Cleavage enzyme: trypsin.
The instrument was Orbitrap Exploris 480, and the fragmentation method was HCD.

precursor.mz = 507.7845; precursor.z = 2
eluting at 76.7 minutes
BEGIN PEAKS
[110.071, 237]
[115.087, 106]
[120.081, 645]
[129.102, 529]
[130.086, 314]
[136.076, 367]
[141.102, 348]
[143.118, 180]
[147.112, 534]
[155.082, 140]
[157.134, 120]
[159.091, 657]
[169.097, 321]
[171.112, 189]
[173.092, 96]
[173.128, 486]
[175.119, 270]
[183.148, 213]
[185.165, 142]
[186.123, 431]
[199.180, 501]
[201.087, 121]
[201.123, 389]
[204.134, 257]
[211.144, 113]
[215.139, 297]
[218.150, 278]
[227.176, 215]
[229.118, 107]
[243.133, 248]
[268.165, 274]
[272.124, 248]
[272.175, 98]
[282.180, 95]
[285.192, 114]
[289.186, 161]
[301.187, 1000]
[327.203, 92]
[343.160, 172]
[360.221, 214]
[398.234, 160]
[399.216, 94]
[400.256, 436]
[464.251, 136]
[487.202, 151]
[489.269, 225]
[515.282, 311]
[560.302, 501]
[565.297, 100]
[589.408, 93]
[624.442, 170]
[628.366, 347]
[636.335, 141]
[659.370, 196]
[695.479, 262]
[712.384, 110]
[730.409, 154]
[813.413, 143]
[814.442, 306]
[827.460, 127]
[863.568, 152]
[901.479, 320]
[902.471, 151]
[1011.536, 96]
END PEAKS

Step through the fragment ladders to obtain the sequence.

Precursor record: m/z 507.7845 | charge 2+ | neutral mass 1013.554 Da.

Here is the y series, read from the C-terminus and starting from water plus a proton (19.018):
y1 147.112: +128.094 = K
y 400.256: +253.144 = a gap that fits P + R (order open)
y 515.282: +115.026 = D
y 628.366: +113.084 = L/I
y 814.442: +186.076 = W
y 901.479: +87.037 = S
From the last y ion to the intact peptide (MH+): 113.08 = L/I

Result: LSWLD[gap 253.144]K, incomplete where a mass is shown. Mass does not tell L from I, so L stands for either.

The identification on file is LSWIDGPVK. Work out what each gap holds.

GPV accounts for the 253.144 gap (calc. 253.143).
The peptide's calculated mass is 1013.555 Da.

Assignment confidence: very high, 99%
Marked peaks: 147.112 y1, 400.256 y4, 515.282 y5, 628.366 y6, 814.442 y7, 901.479 y8, 201.123 b2, 129.102 y1-H2O, 130.086 y1-NH3, 399.216 y7-NH3 2+, 173.128 a2, 159.091 W immonium